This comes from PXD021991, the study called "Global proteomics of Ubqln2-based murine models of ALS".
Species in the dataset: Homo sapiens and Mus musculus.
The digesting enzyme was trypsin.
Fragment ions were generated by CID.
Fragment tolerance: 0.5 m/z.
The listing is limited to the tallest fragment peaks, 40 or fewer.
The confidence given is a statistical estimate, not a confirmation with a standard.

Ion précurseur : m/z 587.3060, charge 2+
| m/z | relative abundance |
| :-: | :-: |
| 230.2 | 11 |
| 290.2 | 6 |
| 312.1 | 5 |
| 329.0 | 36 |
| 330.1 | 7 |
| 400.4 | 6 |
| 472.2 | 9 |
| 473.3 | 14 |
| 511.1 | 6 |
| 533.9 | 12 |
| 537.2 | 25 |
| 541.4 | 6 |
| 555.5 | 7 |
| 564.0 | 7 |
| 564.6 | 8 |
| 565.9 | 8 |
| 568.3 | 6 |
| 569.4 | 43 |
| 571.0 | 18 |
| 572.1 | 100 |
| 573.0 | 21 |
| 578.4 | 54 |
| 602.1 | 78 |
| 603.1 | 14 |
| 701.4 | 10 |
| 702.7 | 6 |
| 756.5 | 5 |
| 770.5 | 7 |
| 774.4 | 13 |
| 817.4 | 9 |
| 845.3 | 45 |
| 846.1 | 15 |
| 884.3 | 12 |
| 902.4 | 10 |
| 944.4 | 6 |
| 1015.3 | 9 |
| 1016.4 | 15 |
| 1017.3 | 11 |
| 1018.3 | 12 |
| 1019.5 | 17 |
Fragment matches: 572.1 [b4], 602.1 [y6], 578.4 [precursor-H2O^2], 845.3 [b7], 329.0 [y3], 573.0 [b4 isotope], 846.1 [b7 isotope], 603.1 [y6 isotope], 774.4 [y8], 884.3 [b8-H2O], 902.4 [b8], 817.4 [a7], 400.4 [b2], 312.1 [y3-NH3]
Peptide: [TMT6plex]-GLGDSGEGPR - 90%
Elemental formula: C45[13C]4H81N14[15N]O18
Calculated monoisotopic mass: 1172.5989 Da
Mass error: -1.2 ppm
Matched intensity: 59%
Bonds covered: 4 of 9
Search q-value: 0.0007
Observed mass: 1172.597 Da